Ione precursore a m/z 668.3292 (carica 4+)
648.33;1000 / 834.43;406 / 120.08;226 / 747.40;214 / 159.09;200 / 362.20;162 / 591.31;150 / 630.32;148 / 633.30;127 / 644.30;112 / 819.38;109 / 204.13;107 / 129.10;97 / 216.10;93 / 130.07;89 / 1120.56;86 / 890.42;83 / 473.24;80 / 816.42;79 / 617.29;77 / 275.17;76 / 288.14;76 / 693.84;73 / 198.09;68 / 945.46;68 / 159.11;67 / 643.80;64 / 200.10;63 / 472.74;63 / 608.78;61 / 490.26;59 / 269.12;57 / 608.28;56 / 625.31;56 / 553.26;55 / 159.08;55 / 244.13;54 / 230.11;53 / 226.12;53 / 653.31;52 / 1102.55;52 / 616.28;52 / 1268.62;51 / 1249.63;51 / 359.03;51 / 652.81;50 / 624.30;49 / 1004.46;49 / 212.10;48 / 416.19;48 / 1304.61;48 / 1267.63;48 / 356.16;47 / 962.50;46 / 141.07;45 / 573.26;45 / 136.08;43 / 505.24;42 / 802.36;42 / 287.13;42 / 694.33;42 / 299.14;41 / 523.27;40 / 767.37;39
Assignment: DKNFQWANTGAAVFGTQSVGTQSAGK (confidence 99%)
Modifications: none
Protein's organism: Homo sapiens
Observed mass: 2669.288 Da
Order not shown by the fragments: D1-K2, N3-F4, G10-A11, G15-T16, G25-K26
Marked peaks: 648.33 y7+ | 834.43 y9+ | 120.08 imm(F) | 747.40 y8+ | 159.09 imm(W) | 362.20 y4+ | 591.31 y6+ | 630.32 y7-H2O+ | 633.30 b5+ | 819.38 b6+ | 204.13 y2+ | 129.10 y1-H2O+ | 216.10 int NT | 1120.56 y12+ | 890.42 b7+ | 816.42 y9-H2O+ | 617.29 b11++ | 275.17 y3+ | 198.09 int NT-H2O | 945.46 y10-NH3+ | 643.80 b12-H2O++ | 200.10 int GAA | 472.74 y10-H2O++ | 608.78 b11-NH3++ | 490.26 y5+ | 608.28 b11-H2O++ | 625.31 y13-H2O++ | 553.26 b9++ | 159.08 int TG | 244.13 b2+ | 230.11 int TQ | 226.12 b2-H2O+ | 653.31 b12++ 13C | 1102.55 y12-H2O+ | 616.28 b5-NH3+ | 1268.62 y13+ 13C | 1249.63 y13-H2O+ | 652.81 b12++ | 1004.46 b8+ | 212.10 int TQ-H2O | 1304.61 b12+ | 1267.63 y13+ | 962.50 y10+ | 141.07 int TG-H2O | 573.26 b10-NH3++ | 505.24 b4+ | 802.36 b6-NH3+ | 523.27 y11-H2O++ | 767.37 b14-NH3++

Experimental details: Derived from Homo sapiens. The proteins were cleaved with trypsin. The fragments were produced by HCD.